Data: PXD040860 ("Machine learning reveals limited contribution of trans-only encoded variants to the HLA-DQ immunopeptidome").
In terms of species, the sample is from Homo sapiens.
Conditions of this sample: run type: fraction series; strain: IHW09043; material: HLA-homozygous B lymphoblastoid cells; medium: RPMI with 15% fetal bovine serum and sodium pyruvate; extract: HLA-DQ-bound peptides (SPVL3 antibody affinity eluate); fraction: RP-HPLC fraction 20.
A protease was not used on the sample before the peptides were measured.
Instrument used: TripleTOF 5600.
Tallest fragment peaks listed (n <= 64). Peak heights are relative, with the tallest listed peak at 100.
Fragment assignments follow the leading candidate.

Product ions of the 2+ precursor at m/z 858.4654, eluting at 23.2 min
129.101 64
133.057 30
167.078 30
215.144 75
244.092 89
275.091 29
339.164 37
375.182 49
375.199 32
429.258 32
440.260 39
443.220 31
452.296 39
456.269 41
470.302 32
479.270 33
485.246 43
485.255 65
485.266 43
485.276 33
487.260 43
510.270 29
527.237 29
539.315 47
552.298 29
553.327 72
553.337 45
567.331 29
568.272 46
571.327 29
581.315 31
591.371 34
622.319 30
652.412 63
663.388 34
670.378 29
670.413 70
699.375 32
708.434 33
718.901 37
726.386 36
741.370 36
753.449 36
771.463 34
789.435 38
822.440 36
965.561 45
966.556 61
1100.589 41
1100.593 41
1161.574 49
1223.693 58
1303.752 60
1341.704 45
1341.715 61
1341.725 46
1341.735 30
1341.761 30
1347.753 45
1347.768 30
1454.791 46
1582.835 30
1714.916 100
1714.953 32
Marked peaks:
y2-H2O	244.092
y3	375.182
b4	470.302
b9-NH3²⁺	485.266
b5-H2O	553.337
b6	670.413
b13-H2O²⁺	718.901
b7-H2O	753.449
b7	771.463
b10	1100.593
y12-H2O	1341.704
b12	1341.735
Best candidate: LDKLTVTSQNLQLEN (fairly high, 90%)
Error: +3.6 ppm; Explained intensity: 20%; Species: Homo sapiens; Neutral mass: 1714.916 Da; Residues the ladder does not order: L1-L4, T5-V6, S8-N10, L11-Q12, L13-N15